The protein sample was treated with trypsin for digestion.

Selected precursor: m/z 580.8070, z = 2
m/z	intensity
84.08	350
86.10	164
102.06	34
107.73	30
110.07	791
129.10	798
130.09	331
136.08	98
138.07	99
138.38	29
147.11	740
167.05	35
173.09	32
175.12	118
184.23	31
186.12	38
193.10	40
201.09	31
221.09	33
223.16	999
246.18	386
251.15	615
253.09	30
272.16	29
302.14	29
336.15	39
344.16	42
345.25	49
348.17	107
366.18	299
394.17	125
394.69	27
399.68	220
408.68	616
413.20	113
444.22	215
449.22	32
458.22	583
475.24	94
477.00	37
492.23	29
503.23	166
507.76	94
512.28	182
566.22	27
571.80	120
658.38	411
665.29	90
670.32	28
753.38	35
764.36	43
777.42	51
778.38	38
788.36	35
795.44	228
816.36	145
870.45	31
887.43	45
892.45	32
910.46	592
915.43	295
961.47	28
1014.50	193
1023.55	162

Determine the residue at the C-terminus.
That is lysine (K).

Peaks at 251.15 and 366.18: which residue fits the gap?
The two peaks differ by 115.03; this matches aspartate (D), residue mass 115.03.

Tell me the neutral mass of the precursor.
From (m/z − 1.00728) × 2 we get 1159.599 Da.

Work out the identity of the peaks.
147.11 is y1 +K; 246.18 is y2 +V; 345.25 is y3 +V; 658.38 is y6 +PSE; 795.44 is y7 +H; 910.46 is y8 +D; 1023.55 is y9 +I; 512.28 is y9^2+; 251.15 is b2 +HI; 366.18 is b3 +D; 503.23 is b4 +H; 344.16 is b6^2+ +PS; 816.36 is b7 +E; 408.68 is b7^2+; 915.43 is b8 +V; 458.22 is b8^2+; 1014.50 is b9 +V; 507.76 is b9^2+; 129.10 is y1-18; 130.09 is y1-17; 272.16 is y5-18^2+; 777.42 is y7-18; 892.45 is y8-18; 348.17 is b3-18; 399.68 is b7-18^2+; 223.16 is a2; 475.24 is a4; 788.36 is a7; 887.43 is a8; 571.80 is parent-18^2+; 253.09 is int DH; 413.20 is int PSEV; 84.08 is immonium K-17; 86.10 is immonium L/I; 102.06 is immonium E; 110.07 is immonium H

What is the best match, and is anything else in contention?
HIDHPSEVVK
Est. probability: 99%

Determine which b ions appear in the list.
b2, b3, b4, b6, b7, b8 and b9.